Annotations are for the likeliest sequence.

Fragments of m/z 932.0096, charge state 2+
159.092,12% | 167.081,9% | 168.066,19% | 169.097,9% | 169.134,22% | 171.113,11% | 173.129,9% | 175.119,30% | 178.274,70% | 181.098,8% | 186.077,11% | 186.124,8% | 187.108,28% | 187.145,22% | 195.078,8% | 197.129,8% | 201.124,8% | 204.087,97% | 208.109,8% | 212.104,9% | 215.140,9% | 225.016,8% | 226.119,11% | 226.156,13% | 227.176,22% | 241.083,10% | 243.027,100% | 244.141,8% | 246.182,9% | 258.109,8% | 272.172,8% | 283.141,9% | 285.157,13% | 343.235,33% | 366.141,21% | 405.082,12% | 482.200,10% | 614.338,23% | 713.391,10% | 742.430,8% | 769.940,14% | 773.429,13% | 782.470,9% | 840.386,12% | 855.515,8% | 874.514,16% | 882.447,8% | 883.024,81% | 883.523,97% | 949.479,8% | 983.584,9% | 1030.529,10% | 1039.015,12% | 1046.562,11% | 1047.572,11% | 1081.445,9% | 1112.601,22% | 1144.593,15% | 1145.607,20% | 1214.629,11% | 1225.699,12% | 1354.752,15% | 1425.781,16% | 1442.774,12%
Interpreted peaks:
- y1+ +R, 175.119
- y7+, 840.386
- b2+ +IL, 227.176
- b7+, 782.470
- y2-H3PO4+, 244.141
- y6-H3PO4+, 614.338
- y7-H3PO4+, 742.430
- y8-H3PO4+, 855.515
- y9-H3PO4+, 983.584
- y10-H3PO4+, 1112.601
- y11-H3PO4+, 1225.699
- y12-H3PO4+, 1354.752
- y13-H3PO4+, 1425.781
- y13-H3PO4++, 713.391
- y14-H3PO4++, 769.940
- parent-H3PO4++, 883.024
- parent-H3PO4++ iso1, 883.523
Top candidate: ILLAELEQLKGQGKS(ph)R, probability 99%
Cleavages seen: 4 of 15 | Measured neutral mass: 1862.005 Da

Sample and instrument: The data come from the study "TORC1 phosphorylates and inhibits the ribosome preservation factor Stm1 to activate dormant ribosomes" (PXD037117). Species in the dataset: Saccharomyces cerevisiae and Homo sapiens. Sample conditions: extract: phosphopeptides (Fe(III)-IMAC enrichment). The peptides were measured on Orbitrap Fusion Lumos.